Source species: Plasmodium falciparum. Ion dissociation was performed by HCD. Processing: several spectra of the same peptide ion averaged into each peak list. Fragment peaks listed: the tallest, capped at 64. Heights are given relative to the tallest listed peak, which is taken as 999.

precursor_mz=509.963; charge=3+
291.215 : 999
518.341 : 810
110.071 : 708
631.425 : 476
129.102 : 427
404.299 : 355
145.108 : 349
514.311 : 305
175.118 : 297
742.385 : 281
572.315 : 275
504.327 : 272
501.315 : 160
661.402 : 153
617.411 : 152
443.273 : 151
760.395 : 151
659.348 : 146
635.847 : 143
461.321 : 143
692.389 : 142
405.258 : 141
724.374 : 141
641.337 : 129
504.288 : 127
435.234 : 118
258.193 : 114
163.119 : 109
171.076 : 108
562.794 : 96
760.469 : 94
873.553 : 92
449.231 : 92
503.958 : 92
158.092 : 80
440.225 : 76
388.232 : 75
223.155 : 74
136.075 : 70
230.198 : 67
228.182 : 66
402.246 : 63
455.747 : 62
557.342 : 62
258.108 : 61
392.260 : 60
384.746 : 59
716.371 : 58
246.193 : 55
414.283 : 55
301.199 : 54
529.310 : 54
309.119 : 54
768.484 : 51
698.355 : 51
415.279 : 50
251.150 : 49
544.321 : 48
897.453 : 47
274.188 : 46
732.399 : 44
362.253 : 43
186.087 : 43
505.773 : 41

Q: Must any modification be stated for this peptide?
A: Yes. Modification list: an iTRAQ 4-plex tag on the N-terminus and an iTRAQ 4-plex tag on K11.

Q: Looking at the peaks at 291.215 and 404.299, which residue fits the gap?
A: They sit 113.084 apart, and that matches leucine or isoleucine (L/I) (residue mass 113.084).

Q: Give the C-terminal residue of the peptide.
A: Lysine (K).

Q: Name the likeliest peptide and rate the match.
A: (itraq4)-IGQESTHINIK(itraq4)
Match confidence: confident

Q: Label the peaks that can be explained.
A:
291.215  y1
518.341  y3
110.071  H immonium
631.425  y4
404.299  y2
145.108  whole tag
742.385  b6-H2O
572.315  b4
501.315  y3-NH3
443.273  b3
760.395  b6
659.348  b5
635.847  y10++
641.337  b5-H2O
504.288  p-NH3+++
258.193  b1
562.794  b9++
449.231  b7++
503.958  p-H2O+++
158.092  internal GQ-CO
440.225  b7-H2O++
223.155  internal HI-CO
230.198  a1
258.108  internal QE
384.746  y5++
768.484  y5
415.279  a3
251.150  internal HI
544.321  a4
897.453  b7
274.188  y1-NH3
732.399  a6
186.087  internal GQ
505.773  b8++